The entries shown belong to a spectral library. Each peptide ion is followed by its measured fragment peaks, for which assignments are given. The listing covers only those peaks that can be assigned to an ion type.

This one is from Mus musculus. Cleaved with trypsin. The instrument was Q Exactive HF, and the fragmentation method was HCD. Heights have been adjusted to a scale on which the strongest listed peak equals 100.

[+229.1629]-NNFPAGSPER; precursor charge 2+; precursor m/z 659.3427
120.0810 / 16 immonium F
158.0925 / 14 y1-NH3
175.1192 / 41 y1
230.1704 / 100 cleaved tag
316.2186 / 5 a1
344.2131 / 17 b1
384.1878 / 19 y3-NH3
401.2145 / 6 y3
430.2609 / 7 a2
458.2562 / 28 b2
577.3295 / 8 a3
605.3241 / 18 b3
696.3309 / 4 y7-NH3
713.3586 / 15 y7
830.4389 / 5 b6
Posterior probability: 98%

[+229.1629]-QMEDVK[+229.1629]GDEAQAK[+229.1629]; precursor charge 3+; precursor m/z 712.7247
230.1705 / 100 cleaved tag
330.2339 / 9 a1
358.2289 / 24 b1
376.1177 / 2 int MED
376.2754 / 35 y1
447.3128 / 14 y2
461.2740 / 2 a2
489.2698 / 3 b2
575.3721 / 8 y3
590.3195 / 3 a3
595.3392 / 8 b6++
618.3126 / 10 b3
629.3822 / 2 y4-NH3
646.4090 / 8 y4
681.3603 / 10 b8++
702.4156 / 2 y9++
702.9188 / 2 y9++ 13C
733.3396 / 27 b4
775.4509 / 10 y5
832.4070 / 3 b5
845.4307 / 2 b11++
890.4733 / 2 y6
947.4995 / 9 y7
Posterior probability: 99%